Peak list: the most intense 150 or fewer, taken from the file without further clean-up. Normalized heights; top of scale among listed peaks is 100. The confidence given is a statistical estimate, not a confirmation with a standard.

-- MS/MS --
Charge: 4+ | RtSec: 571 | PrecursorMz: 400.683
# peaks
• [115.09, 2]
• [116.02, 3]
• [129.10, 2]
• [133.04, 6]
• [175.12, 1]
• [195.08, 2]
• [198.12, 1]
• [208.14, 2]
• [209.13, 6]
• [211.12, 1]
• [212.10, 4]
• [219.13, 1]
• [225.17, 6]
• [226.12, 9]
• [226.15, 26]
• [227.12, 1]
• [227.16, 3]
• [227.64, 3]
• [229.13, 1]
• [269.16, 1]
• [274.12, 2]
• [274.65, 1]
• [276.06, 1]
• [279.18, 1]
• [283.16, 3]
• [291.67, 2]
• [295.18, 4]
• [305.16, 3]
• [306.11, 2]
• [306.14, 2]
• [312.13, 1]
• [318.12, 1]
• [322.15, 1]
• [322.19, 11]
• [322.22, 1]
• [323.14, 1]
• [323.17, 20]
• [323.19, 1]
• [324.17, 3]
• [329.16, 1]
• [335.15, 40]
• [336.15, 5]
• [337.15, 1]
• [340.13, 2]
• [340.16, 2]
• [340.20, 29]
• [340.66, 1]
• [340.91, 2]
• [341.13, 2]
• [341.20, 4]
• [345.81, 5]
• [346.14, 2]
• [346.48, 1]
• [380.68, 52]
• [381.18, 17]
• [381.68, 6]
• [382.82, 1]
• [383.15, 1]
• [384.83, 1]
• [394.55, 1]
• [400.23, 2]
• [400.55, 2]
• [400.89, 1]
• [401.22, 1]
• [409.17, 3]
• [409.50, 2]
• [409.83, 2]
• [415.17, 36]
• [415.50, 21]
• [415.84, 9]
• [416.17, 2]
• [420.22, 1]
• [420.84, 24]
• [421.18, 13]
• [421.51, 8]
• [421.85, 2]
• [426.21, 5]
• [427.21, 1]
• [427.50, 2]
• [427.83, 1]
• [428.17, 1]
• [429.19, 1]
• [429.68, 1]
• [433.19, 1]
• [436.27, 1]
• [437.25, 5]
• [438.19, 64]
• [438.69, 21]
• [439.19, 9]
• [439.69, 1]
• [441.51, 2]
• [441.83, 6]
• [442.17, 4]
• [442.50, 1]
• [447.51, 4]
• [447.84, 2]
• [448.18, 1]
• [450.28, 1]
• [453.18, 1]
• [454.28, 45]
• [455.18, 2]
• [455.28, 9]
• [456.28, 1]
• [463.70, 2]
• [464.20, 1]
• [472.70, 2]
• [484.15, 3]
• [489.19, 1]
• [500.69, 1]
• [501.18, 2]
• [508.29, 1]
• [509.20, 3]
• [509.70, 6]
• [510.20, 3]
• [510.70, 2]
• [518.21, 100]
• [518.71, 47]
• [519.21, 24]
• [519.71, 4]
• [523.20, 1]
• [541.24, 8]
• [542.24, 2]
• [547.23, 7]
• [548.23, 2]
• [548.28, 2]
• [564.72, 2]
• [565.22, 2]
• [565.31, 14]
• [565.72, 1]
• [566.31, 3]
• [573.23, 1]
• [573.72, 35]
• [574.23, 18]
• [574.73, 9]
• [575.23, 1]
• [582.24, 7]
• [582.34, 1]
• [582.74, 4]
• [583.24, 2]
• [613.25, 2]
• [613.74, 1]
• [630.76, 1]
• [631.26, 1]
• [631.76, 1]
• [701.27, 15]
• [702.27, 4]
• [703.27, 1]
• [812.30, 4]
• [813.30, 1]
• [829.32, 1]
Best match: KPNPQC(cam)DGRPDC(cam)R [99%]
Modifications: carbamidomethylation on C6 and carbamidomethylation on C12; Formula: C62H102N24O22S2; Calculated monoisotopic mass: 1598.7042 Da; Share of listed intensity explained: 72%; Cleavages seen: 9 of 12
Interpreted peaks: 133.04 -> immonium C(cam) | 175.12 -> y1 | 198.12 -> int. PQ-28 | 208.14 -> b2-18 | 209.13 -> b2-17 | 212.10 -> int. PN | 219.13 -> b4^2+ | 226.12 -> int. PQ | 226.15 -> b2 | 227.12 -> int. PQ isotope | 227.16 -> b2 isotope | 274.12 -> y4^2+ | 274.65 -> b5-17^2+ | 276.06 -> int. C(cam)D | 283.16 -> b5^2+ | 318.12 -> y2-17 | 322.19 -> b3-18 | 323.17 -> b3-17 | 324.17 -> b3-17 isotope | 329.16 -> int. DGR | 335.15 -> y2 | 336.15 -> y2 isotope | 340.16 -> int. NPQ | 340.20 -> b3 | 345.81 -> y8^3+ | 346.14 -> y8^3+ isotope | 346.48 -> y8^3+ 2nd isotope | 380.68 -> y6^2+ | 381.18 -> y6^2+ isotope | 381.68 -> y6^2+ 2nd isotope | 420.22 -> b4-17 | 420.84 -> y10^3+ | 421.18 -> y10^3+ isotope | 421.51 -> y10^3+ 2nd isotope | 421.85 -> y10^3+ 3rd isotope | 426.21 -> int. DGRP | 427.21 -> int. DGRP isotope | 429.19 -> y7-18^2+ | 429.68 -> y7-17^2+ | 437.25 -> b4 | 438.19 -> y7^2+ | 438.69 -> y7^2+ isotope | 439.19 -> y7^2+ 2nd isotope | 439.69 -> y7^2+ 3rd isotope | 489.19 -> int. C(cam)DGR | 501.18 -> int. PQC(cam)D | 509.20 -> y8-18^2+ | 509.70 -> y8-17^2+ | 510.20 -> y8-17^2+ isotope | 510.70 -> y8-17^2+ 2nd isotope | 518.21 -> y8^2+ | 518.71 -> y8^2+ isotope | 519.21 -> y8^2+ 2nd isotope | 519.71 -> y8^2+ 3rd isotope | 547.23 -> y4 | 548.23 -> y4 isotope | 548.28 -> b5-17 | 565.31 -> b5 | 566.31 -> b5 isotope | 573.23 -> y9-18^2+ | 573.72 -> y9-17^2+ | 574.23 -> y9-17^2+ isotope | 574.73 -> y9-17^2+ 2nd isotope | 575.23 -> y9-17^2+ 3rd isotope | 582.24 -> y9^2+ | 582.74 -> y9^2+ isotope | 583.24 -> y9^2+ 2nd isotope | 630.76 -> y10^2+ | 631.26 -> y10^2+ isotope | 631.76 -> y10^2+ 2nd isotope

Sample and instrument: Recorded for this sample: run type: standard. These are HCD spectra. The sample consists of synthetic peptides.